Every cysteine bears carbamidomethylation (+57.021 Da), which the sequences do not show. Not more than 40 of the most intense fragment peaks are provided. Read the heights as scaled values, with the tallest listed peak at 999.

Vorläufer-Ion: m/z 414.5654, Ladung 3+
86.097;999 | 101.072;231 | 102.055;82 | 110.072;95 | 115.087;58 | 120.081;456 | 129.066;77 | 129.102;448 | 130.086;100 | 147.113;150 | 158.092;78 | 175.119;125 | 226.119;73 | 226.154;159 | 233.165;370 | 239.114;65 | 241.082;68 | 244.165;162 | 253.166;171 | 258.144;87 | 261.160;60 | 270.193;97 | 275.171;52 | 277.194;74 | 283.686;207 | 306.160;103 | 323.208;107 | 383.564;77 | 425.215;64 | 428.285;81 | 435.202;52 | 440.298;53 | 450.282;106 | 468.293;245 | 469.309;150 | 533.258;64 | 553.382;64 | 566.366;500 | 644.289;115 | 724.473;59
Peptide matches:
  LRPTLQEEQK | 99%
PTMs: none
Calculated monoisotopic mass: 1240.6776 Da
Precursor mass error: -2.6 ppm
Cleavages seen: 5 of 9
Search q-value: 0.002
Protein: Caprin-2 (Caprin2, Q05A80)
Neutral mass: 1240.674 Da
Fragment matches:
m/z 147.113: y1
m/z 275.171: y2
m/z 533.258: y4
m/z 270.193: b2
m/z 468.293: b4
m/z 129.102: y1-H2O
m/z 130.086: y1-NH3
m/z 258.144: y2-NH3
m/z 644.289: y5-NH3
m/z 253.166: b2-NH3
m/z 175.119: b3-H2O++
m/z 450.282: b4-H2O
m/z 440.298: a4
m/z 86.097: immonium L/I
m/z 101.072: immonium Q
m/z 102.055: immonium E

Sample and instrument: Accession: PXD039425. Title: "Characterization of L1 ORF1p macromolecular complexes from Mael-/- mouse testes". Origin (species): Mus musculus. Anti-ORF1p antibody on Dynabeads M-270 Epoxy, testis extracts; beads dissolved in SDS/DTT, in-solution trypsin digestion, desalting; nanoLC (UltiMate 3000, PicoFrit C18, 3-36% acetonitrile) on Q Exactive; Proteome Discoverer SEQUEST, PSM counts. Cleaved with trypsin. MS/MS on Q Exactive, fragmentation by HCD.